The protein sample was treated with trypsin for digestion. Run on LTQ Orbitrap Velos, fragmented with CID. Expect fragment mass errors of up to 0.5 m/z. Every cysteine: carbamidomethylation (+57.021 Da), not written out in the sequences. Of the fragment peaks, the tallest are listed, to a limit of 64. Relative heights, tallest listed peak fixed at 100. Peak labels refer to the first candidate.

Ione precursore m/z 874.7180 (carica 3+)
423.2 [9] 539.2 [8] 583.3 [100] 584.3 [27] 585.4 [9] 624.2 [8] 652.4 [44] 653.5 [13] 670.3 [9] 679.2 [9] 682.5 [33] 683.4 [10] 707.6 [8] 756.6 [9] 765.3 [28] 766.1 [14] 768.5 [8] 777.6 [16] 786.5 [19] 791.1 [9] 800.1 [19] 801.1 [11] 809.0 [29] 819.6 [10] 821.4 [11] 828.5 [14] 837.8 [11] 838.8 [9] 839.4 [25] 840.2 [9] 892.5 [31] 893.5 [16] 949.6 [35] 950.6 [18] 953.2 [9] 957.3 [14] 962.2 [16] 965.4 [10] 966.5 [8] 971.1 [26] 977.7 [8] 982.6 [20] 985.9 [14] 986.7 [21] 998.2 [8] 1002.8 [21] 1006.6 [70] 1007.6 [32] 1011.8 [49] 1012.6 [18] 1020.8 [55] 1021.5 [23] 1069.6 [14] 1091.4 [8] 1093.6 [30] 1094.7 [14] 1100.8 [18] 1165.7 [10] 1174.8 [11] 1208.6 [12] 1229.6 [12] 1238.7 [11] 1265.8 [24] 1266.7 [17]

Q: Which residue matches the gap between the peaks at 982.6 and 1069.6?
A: Here the gap is 87.0, a match for serine (S) with its residue mass of 87.0.

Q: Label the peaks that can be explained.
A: 583.3 [y_4], 1006.6 [y_9], 1020.8 [b_21^2+], 1011.8 [b_21-H2O^2+], 652.4 [b_6], 949.6 [y_8], 682.5 [y_5], 1007.6 [y_9 13C], 892.5 [y_7], 1093.6 [y_10], 809.0 [b_16^2+], 584.3 [y_4 13C], 971.1 [b_20^2+], 1265.8 [y_12], 982.6 [b_10], 1100.8 [b_22^2+], 950.6 [y_8 13C], 1266.7 [y_12 13C], 777.6 [y_14^2+ or y_6-H2O], 893.5 [y_7 13C], 1094.7 [y_10 13C], 1069.6 [b_11], 828.5 [b_17-H2O^2+], 985.9 [y_19^2+], 653.5 [b_6 13C], 1208.6 [y_11], 1229.6 [b_12 or b_24-H2O^2+], 1238.7 [b_24^2+], 683.4 [y_5 13C], 423.2 [y_3], 539.2 [b_5], 624.2 [y_12-H2O^2+], 1091.4 [b_22-H2O^2+]

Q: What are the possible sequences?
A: CAGHLIGGTDSCQGDSGGPLVCFEK - 0.99

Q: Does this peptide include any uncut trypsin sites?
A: Zero missed sites.

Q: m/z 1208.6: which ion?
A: Peak at m/z 1208.6, assigned y_11: the last 11 residues (DSGGPLVCFEK), charge 1+.

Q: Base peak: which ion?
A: m/z 583.3 is assigned as y_4, that is, the last 4 residues (CFEK), charge 1+.